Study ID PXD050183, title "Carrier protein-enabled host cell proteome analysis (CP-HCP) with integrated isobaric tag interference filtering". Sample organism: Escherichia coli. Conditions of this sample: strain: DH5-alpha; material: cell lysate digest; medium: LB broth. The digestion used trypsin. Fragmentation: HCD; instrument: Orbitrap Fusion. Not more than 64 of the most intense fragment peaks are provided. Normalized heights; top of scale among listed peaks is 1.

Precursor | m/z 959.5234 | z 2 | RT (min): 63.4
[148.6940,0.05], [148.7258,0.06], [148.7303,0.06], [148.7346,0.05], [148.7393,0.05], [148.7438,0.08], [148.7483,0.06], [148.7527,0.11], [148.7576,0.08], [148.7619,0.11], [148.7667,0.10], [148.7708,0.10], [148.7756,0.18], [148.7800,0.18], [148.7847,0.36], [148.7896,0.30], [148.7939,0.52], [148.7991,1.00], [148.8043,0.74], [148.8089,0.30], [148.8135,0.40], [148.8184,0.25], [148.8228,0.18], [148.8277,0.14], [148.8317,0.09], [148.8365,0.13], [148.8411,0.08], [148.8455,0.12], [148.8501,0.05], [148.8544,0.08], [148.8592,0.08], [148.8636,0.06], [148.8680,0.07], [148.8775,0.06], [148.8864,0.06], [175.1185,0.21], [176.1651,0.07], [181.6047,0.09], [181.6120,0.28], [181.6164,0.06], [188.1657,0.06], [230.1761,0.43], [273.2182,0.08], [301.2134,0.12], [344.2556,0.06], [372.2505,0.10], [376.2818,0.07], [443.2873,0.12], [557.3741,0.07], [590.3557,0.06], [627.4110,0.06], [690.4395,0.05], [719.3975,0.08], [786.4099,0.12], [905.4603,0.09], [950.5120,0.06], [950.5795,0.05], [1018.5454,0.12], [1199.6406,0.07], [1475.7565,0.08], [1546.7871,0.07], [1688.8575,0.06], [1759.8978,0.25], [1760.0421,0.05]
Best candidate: [+229.1629]-AAAFEGELIPASQIDR as its M+1 isotope
Certainty: 0.75
Close rivals: [+229.1629]-AAAFEGELIPASQ[+0.9840]IDR, probability 0.10
Protein match: Large ribosomal subunit protein uL10 (rplJ, P0A7J5)
Location: 110-125
Organism: Escherichia coli
Neutral mass: 1917.032 Da (M+1 peak)
Ion assignments (first sequence):
y1: 175.1185
a1: 273.2182
b1: 301.2134
a2: 344.2556
b2: 372.2505
b3: 443.2873
b4: 590.3557
b5: 719.3975
y7: 786.4099
b7: 905.4603
precursor-NH3²⁺: 950.5120
b8: 1018.5454